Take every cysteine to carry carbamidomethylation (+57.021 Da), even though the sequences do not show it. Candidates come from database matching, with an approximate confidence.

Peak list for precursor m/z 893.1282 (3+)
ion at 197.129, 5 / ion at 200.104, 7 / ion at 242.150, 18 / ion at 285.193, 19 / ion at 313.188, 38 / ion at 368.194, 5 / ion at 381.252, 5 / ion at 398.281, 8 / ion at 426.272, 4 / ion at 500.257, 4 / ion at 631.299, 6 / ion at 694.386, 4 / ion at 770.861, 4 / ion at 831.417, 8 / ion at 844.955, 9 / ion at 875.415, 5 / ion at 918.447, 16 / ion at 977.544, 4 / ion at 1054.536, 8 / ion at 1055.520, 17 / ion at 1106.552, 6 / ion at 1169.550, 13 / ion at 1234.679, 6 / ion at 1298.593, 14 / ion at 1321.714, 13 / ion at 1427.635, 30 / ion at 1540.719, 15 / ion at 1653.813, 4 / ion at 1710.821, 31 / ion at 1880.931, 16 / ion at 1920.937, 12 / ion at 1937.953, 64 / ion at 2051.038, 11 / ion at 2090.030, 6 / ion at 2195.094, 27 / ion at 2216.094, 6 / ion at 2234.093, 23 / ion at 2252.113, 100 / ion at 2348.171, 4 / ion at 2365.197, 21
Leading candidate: IGAAIGSGIGGLGLIEENHSSLMNGGPR
Certainty: 0.99
Modified residues: none
Elemental formula: C113H189N35O38S
Calculated monoisotopic mass: 2676.3653 Da
Precursor mass error: -1.0 ppm
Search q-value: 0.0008
Measured neutral mass: 2676.363 Da
Peak annotations: 2252.113 = y23 | 1937.953 = y19 | 313.188 = b4 | 1710.821 = y16 | 1427.635 = y13 | 2195.094 = y22 | 2234.093 = y23-H2O | 2365.197 = y24 | 285.193 = a4 | 242.150 = b3 | 918.447 = y9 | 1880.931 = y18 | 1540.719 = y14 | 1298.593 = y12 | 1169.550 = y11 | 1920.937 = y19-NH3 | 2051.038 = y20 | 1054.536 = y21 2+ | 831.417 = y8 | 200.104 = int GAA | 631.299 = y6 | 2348.171 = y24-NH3 | 426.272 = b5 | 770.861 = y14 2+ | 500.257 = y5 | 1653.813 = y15

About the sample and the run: The sample comes from Enterobacter cloacae. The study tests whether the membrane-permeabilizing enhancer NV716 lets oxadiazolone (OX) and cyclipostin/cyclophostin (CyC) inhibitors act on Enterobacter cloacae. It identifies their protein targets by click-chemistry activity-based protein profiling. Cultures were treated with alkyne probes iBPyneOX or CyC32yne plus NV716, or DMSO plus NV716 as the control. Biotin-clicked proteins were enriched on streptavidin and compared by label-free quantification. Sample details: strain: ATCC 23355; material: cell lysate; extract: streptavidin enrichment of click-labelled proteins. Digestion was done with trypsin. Measurements were performed with Q Exactive Plus as the instrument. Charge deconvolution was applied to those fragments whose charge was readable.